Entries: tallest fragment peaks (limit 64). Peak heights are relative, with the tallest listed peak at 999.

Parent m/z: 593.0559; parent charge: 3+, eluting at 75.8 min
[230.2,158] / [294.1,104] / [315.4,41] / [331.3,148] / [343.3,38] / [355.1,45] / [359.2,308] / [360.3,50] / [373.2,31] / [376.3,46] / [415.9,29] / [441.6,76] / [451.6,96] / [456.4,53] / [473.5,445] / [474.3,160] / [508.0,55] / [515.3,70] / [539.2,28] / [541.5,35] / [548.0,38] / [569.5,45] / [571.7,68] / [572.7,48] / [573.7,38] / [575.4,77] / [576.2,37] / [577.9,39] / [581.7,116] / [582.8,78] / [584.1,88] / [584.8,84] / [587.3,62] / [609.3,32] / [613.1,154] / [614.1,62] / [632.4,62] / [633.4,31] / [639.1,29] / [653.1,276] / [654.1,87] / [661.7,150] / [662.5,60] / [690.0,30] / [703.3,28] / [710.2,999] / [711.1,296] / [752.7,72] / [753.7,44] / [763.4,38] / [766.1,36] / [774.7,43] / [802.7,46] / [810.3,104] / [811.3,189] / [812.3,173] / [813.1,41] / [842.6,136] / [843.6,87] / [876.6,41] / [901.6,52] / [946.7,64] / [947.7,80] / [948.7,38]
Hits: {"[TMT6plex]-EPPPLLAK[TMT6plex]PK[TMT6plex]": 0.99}
Elemental formula: C76[13C]12H148N15[15N]3O19; Error: -1.3 ppm; Share of listed intensity explained: 48%; Cleavages seen: 8 of 9; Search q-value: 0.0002; Organism: Homo sapiens; Order taken from the database: P4-L5
Peak identities: 331.3 a1 | 359.2 b1 | 360.3 b1 13C | 376.3 y1 | 451.6 y4^2+ | 473.5 y2 | 508.0 y5^2+ | 613.1 y7^2+ | 632.4 b4-H2O | 633.4 b4-H2O 13C | 653.1 b8^2+ | 661.7 y8^2+ | 710.2 y9^2+ | 763.4 b5 | 876.6 b6 | 901.6 y4 | 947.7 b7 | 948.7 b7 13C

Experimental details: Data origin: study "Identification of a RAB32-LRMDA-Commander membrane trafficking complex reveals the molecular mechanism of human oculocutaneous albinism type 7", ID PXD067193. Biological source: Homo sapiens. Enzyme used for proteolysis: trypsin. Note that fragmentation was by CID. Fragment m/z values are accurate only to about 0.5.